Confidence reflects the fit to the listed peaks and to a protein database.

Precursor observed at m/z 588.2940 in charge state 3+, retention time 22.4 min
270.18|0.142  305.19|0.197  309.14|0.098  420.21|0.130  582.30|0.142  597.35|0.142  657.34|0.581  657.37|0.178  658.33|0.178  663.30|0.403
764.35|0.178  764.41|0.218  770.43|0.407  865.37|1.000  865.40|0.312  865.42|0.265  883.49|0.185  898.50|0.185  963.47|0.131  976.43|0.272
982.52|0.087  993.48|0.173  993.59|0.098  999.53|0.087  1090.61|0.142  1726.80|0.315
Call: GDLRSQLQTTNEDASK, fairly confident
Modifications: none | Chemical formula: C70H119N23O30 | Calculated monoisotopic mass: 1761.8493 Da | Precursor error: +6.1 ppm | Intensity explained: 50% | Neutral mass: 1761.860 Da
Assigned peaks: 305.19: y(3) | 420.21: y(4) | 663.30: y(6) | 764.35: y(7) | 865.40: y(8) | 993.48: y(9) | 657.34: b(6) | 770.43: b(7) | 898.50: b(8) | 999.53: b(9) | 976.43: y(9)-17 | 982.52: b(9)-17 | 582.30: precursor-18(3+)

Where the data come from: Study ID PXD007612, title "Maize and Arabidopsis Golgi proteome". Species listed for the study: Arabidopsis thaliana and Zea mays. Cleaved with trypsin. Mass spectrometer: TripleTOF 5600.